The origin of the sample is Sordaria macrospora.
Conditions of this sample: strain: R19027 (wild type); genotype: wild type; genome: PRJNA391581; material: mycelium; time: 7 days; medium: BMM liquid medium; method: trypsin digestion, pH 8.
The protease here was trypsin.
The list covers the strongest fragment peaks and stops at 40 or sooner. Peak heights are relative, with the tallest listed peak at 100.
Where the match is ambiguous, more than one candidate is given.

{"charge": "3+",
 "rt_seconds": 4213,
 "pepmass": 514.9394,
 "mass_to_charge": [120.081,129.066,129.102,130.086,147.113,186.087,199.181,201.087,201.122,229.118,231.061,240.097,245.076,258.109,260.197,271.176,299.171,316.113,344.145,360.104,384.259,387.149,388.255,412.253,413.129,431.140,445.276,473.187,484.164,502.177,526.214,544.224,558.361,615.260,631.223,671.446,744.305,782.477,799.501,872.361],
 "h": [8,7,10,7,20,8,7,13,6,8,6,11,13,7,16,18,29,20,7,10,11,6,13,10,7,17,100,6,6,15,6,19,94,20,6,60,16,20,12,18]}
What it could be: {"LDDEAAEQLLGGAIK": "99%"}
Modifications: none; Share of listed intensity explained: 89%; Backbone bonds with an ion: 12 of 14; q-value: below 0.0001; Source protein: 3'(2'),5'-bisphosphate nucleotidase (SMACR_00652, A0A8S8ZY43); Protein positions: 173-187
Matched peaks:
mz,ion
129.066,internal GA
129.102,y1-H2O+
130.086,y1-NH3+
147.113,y1+
186.087,internal GGA
201.087,internal EA
201.122,a2+
229.118,b2+
231.061,internal DD
240.097,internal EQ-H2O
245.076,internal DE
258.109,internal EQ
260.197,y2+
299.171,internal LGGA
316.113,internal DEA
344.145,b3+
360.104,internal DDE
387.149,internal DEAA
388.255,y4+
412.253,internal QLLG
431.140,internal DDEA
445.276,y5+
473.187,b4+
526.214,b5-H2O+
544.224,b5+
558.361,y6+
615.260,b6+
671.446,y7+
744.305,b7+
782.477,y8-NH3+
799.501,y8+
872.361,b8+